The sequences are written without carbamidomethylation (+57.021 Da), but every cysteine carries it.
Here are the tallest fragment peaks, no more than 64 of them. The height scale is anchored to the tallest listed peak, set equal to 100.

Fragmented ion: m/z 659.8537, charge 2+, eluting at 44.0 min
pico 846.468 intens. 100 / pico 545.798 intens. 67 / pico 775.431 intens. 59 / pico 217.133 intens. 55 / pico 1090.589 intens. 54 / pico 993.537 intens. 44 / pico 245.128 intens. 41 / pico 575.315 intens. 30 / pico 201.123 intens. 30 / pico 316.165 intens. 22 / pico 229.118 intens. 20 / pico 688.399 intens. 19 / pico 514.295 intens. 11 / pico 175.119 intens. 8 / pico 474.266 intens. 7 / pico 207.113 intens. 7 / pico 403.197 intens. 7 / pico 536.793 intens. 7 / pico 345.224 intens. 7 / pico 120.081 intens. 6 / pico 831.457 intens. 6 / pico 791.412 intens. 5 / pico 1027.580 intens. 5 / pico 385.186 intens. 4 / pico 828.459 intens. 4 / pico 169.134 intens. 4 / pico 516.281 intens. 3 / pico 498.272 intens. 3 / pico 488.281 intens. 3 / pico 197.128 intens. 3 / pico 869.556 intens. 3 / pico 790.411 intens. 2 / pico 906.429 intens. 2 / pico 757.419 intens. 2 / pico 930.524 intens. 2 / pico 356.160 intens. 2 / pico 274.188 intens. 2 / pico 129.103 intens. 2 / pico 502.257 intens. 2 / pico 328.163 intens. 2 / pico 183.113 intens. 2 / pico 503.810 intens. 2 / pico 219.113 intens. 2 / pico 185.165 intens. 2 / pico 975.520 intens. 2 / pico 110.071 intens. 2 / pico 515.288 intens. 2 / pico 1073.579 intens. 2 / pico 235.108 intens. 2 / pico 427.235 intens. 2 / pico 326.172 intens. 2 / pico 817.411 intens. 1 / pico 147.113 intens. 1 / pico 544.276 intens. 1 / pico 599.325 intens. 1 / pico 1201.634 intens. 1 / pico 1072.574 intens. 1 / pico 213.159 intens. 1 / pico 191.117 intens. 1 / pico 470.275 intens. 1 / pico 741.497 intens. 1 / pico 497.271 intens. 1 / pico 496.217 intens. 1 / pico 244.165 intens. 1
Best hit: VEPFASLTEAVR (confidence 99%)
Modified residues: none | Chemical formula: C59H95N15O19 | Calculated monoisotopic mass: 1317.6929 Da | Mass error: -0.0 ppm | Bonds covered: 10 of 11 | Observed mass: 1317.693 Da
Peak annotations:
pico 846.468 intens. 100 <y8> / pico 545.798 intens. 67 <y10++> / pico 775.431 intens. 59 <y7> / pico 217.133 intens. 55 <int PF-CO> / pico 1090.589 intens. 54 <y10> / pico 993.537 intens. 44 <y9> / pico 245.128 intens. 41 <int PF> / pico 575.315 intens. 30 <y5> / pico 201.123 intens. 30 <a2> / pico 316.165 intens. 22 <int PFA> / pico 229.118 intens. 20 <b2> / pico 688.399 intens. 19 <y6> / pico 514.295 intens. 11 <?> / pico 175.119 intens. 8 <y1> / pico 474.266 intens. 7 <y4> / pico 207.113 intens. 7 <?> / pico 403.197 intens. 7 <int PFAS> / pico 536.793 intens. 7 <y10-H2O++> / pico 345.224 intens. 7 <y3> / pico 120.081 intens. 6 <imm F> / pico 831.457 intens. 6 <?> / pico 791.412 intens. 5 <?> / pico 1027.580 intens. 5 <?> / pico 385.186 intens. 4 <?> / pico 828.459 intens. 4 <y8-H2O> / pico 169.134 intens. 4 <?> / pico 516.281 intens. 3 <a5> / pico 498.272 intens. 3 <?> / pico 488.281 intens. 3 <?> / pico 197.128 intens. 3 <?> / pico 869.556 intens. 3 <?> / pico 790.411 intens. 2 <?> / pico 906.429 intens. 2 <?> / pico 757.419 intens. 2 <y7-H2O> / pico 930.524 intens. 2 <?> / pico 356.160 intens. 2 <?> / pico 274.188 intens. 2 <y2> / pico 129.103 intens. 2 <?> / pico 502.257 intens. 2 <?> / pico 328.163 intens. 2 <?> / pico 183.113 intens. 2 <?> / pico 503.810 intens. 2 <?> / pico 219.113 intens. 2 <int FA> / pico 185.165 intens. 2 <?> / pico 975.520 intens. 2 <y9-H2O> / pico 110.071 intens. 2 <?> / pico 515.288 intens. 2 <?> / pico 1073.579 intens. 2 <y10-H2O 13C> / pico 235.108 intens. 2 <?> / pico 427.235 intens. 2 <?> / pico 326.172 intens. 2 <b3> / pico 817.411 intens. 1 <?> / pico 147.113 intens. 1 <?> / pico 544.276 intens. 1 <b5> / pico 599.325 intens. 1 <?> / pico 1201.634 intens. 1 <?> / pico 1072.574 intens. 1 <y10-H2O> / pico 213.159 intens. 1 <?> / pico 191.117 intens. 1 <int FA-CO> / pico 470.275 intens. 1 <?> / pico 741.497 intens. 1 <?> / pico 497.271 intens. 1 <y9++> / pico 496.217 intens. 1 <?> / pico 244.165 intens. 1 <?>

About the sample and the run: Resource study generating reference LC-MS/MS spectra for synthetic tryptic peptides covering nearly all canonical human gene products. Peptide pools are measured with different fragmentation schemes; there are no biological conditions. Conditions of this sample: run type: standard. The peptide ions were fragmented by HCD. No biological sample was used; the peptides were synthesised.